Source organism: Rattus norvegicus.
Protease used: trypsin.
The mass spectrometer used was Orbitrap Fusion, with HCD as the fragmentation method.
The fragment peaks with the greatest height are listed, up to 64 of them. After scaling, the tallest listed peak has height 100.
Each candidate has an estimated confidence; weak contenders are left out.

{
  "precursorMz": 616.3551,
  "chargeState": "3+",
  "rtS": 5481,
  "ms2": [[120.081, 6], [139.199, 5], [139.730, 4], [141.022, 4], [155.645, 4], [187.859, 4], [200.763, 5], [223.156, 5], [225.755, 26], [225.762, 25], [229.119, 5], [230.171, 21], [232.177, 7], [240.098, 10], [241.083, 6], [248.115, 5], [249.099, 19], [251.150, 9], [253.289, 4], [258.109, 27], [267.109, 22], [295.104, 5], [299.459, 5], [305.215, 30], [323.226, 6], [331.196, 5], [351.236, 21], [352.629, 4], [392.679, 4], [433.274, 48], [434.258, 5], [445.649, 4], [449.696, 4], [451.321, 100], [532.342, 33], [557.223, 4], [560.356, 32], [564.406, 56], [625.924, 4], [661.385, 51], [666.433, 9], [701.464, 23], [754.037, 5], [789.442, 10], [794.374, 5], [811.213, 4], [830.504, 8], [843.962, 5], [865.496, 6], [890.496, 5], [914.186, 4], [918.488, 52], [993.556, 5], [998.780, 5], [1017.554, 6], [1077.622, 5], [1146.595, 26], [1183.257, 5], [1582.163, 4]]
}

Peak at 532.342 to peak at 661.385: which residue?
A gap of 129.043 fits glutamate (E), residue mass 129.043.

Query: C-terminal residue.
K, that is, lysine.

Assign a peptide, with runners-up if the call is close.
(+304.21)-QVEQEVEHLK(+304.21) (confidence 0.99)

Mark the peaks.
{"y1": 451.321, "y2": 564.406, "y3": 701.464, "y3(2+)": 351.236, "y4": 830.504, "b1": 433.274, "b2": 532.342, "b3": 661.385, "b4": 789.442, "b5": 918.488, "b6": 1017.554, "b7": 1146.595, "a5": 890.496, "HL-CO internal": 223.156, "VE internal": 229.119, "EQ-H2O internal": 240.098, "EH-H2O internal": 249.099, "HL internal": 251.150, "EQ internal": 258.109, "EH internal": 267.109, "tag ion": 305.215}

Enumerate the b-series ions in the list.
b1, b2, b3, b4, b5, b6 and b7.

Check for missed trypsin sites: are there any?
Missed cleavages: none.